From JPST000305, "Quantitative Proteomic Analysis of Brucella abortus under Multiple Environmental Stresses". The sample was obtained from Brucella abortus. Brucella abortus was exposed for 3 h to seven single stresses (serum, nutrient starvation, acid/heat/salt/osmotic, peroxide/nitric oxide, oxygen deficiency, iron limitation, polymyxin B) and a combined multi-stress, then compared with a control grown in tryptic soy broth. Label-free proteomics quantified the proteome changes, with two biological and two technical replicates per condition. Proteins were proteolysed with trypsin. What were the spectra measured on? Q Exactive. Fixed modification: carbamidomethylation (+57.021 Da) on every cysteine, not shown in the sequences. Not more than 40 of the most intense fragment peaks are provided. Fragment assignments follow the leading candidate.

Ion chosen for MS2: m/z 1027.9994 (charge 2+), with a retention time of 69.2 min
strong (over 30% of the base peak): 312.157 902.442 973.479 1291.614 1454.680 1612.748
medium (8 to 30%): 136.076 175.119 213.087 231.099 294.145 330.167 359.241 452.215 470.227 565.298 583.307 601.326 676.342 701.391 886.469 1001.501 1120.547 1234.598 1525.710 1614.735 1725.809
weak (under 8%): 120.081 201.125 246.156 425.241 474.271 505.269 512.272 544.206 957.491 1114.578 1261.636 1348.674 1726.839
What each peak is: 175.119 [y1] | 246.156 [y2] | 359.241 [y3] | 474.271 [y4] | 676.342 [y6] | 902.442 [y8] | 973.479 [y9] | 1120.547 [y10] | 1234.598 [y11] | 1291.614 [y12] | 1454.680 [y13] | 1525.710 [y14] | 1612.748 [y15] | 231.099 [b2] | 330.167 [b3] | 601.326 [b6] | 213.087 [b2-H2O] | 312.157 [b3-H2O] | 425.241 [b4-H2O] | 512.272 [b5-H2O] | 583.307 [b6-H2O] | 201.125 [internal TV] | 544.206 [internal PEMAD] | 120.081 [imm F] | 136.076 [imm Y]
Likeliest peptide: ETVLSAYGNFAPEMADIAR, confident
Mods: none | Error: +3.1 ppm | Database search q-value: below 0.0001 | From protein: PepF, oligoendopeptidase F (pepF, Q57A02) | Residues: 345-363 | Species: Brucella abortus | Order not fixed by the main ion series: E1-T2, P12-E13, M14-A15